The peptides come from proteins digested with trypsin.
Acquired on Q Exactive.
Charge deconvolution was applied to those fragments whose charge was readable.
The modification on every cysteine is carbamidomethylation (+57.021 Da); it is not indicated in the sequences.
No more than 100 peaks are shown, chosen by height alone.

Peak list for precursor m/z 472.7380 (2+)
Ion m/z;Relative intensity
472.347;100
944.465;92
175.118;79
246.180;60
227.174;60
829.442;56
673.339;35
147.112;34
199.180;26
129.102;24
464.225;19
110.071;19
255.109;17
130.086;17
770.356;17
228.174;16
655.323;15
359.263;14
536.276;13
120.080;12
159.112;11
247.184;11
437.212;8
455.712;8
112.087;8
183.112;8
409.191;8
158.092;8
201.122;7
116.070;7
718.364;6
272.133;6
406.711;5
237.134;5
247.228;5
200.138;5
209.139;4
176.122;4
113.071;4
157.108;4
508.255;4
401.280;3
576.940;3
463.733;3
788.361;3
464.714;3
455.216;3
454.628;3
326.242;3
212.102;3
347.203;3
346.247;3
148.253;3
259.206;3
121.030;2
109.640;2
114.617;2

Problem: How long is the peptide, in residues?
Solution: Residue count: 7.

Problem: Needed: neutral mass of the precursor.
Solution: Evaluating 2 × (m/z − 1.00728) gives 943.461 Da.

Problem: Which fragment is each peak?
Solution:
Imm-H: 110.071
Imm-R-NH3: 112.087
Imm-F: 120.080
y1-H2O: 157.108
y1-NH3: 158.092
y1: 175.118
y1 isotope: 176.122
internal-HV-CO: 209.139
internal-HV: 237.134
b2-NH3: 255.109
b2: 272.133
y6-NH3++: 406.711
b3: 409.191
y3: 437.212
prec-H2O++: 463.733
prec-NH3++: 464.225
b4: 508.255
y4: 536.276
b5: 655.323
y5: 673.339
b6: 770.356
y6: 829.442
prec: 944.465

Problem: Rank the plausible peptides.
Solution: DRHVFDR, 99%

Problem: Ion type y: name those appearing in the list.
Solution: y1, y3, y4, y5 and y6.

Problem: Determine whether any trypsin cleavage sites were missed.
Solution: Yes; the enzyme missed 1, after R2.

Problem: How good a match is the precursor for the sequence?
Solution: The theoretical m/z is 472.7385, which gives an error of -1.0 ppm.

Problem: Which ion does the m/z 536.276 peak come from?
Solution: m/z 536.276 is assigned as y4, that is, the last 4 residues (VFDR), charge 1+.